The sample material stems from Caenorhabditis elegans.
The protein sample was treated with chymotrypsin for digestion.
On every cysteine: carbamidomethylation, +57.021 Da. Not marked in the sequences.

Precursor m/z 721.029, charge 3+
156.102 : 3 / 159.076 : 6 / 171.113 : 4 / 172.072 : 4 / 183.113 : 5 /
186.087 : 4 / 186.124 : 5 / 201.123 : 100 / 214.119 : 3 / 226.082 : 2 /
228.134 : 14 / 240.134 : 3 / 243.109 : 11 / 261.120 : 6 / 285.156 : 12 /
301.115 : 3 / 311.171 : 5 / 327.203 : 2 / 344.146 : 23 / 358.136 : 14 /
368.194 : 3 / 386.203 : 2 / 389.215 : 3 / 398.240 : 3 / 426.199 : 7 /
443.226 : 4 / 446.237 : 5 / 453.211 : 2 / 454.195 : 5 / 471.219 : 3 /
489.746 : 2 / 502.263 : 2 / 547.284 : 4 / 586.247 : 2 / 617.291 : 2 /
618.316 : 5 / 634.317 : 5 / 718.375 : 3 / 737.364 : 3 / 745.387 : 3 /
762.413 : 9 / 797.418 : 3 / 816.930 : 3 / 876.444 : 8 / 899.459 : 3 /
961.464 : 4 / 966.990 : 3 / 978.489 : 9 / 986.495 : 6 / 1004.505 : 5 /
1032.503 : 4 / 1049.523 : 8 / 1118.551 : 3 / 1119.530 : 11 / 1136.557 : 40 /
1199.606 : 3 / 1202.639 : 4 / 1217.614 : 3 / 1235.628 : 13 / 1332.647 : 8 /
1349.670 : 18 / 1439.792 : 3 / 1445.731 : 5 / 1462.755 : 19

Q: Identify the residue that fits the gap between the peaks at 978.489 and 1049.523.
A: The two peaks differ by 71.034; this matches alanine (A), residue mass 71.037.

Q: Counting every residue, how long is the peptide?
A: It contains 21 residues.

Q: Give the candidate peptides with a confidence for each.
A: DIDANGILNVSATDKSTGKQN, 99%

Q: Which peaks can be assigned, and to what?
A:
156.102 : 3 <n/a> / 159.076 : 6 <SA internal> / 171.113 : 4 <GI internal> / 172.072 : 4 <NG internal> / 183.113 : 5 <n/a> /
186.087 : 4 <AN internal> / 186.124 : 5 <GK internal> / 201.123 : 100 <a(2)> / 214.119 : 3 <NV internal> / 226.082 : 2 <n/a> /
228.134 : 14 <LN internal> / 240.134 : 3 <n/a> / 243.109 : 11 <y(2)-18> / 261.120 : 6 <y(2)> / 285.156 : 12 <NGI internal> /
301.115 : 3 <DAN internal> / 311.171 : 5 <n/a> / 327.203 : 2 <LNV internal> / 344.146 : 23 <b(3)> / 358.136 : 14 <DANG internal> /
368.194 : 3 <n/a> / 386.203 : 2 <n/a> / 389.215 : 3 <y(3)> / 398.240 : 3 <NGIL internal> / 426.199 : 7 <n/a> /
443.226 : 4 <n/a> / 446.237 : 5 <y(4)> / 453.211 : 2 <n/a> / 454.195 : 5 <n/a> / 471.219 : 3 <n/a> /
489.746 : 2 <y(9)^2> / 502.263 : 2 <n/a> / 547.284 : 4 <y(5)> / 586.247 : 2 <b(6)> / 617.291 : 2 <y(6)-17> /
618.316 : 5 <y(12)^2> / 634.317 : 5 <y(6)> / 718.375 : 3 <n/a> / 737.364 : 3 <n/a> / 745.387 : 3 <y(7)-17> /
762.413 : 9 <y(7)> / 797.418 : 3 <n/a> / 816.930 : 3 <y(16)^2> / 876.444 : 8 <n/a> / 899.459 : 3 <n/a> /
961.464 : 4 <y(9)-17> / 966.990 : 3 <y(19)^2> / 978.489 : 9 <y(9)> / 986.495 : 6 <n/a> / 1004.505 : 5 <n/a> /
1032.503 : 4 <y(10)-17> / 1049.523 : 8 <y(10)> / 1118.551 : 3 <y(11)-18> / 1119.530 : 11 <y(11)-17> / 1136.557 : 40 <y(11)> /
1199.606 : 3 <n/a> / 1202.639 : 4 <n/a> / 1217.614 : 3 <y(12)-18> / 1235.628 : 13 <y(12)> / 1332.647 : 8 <y(13)-17> /
1349.670 : 18 <y(13)> / 1439.792 : 3 <n/a> / 1445.731 : 5 <y(14)-17> / 1462.755 : 19 <y(14)>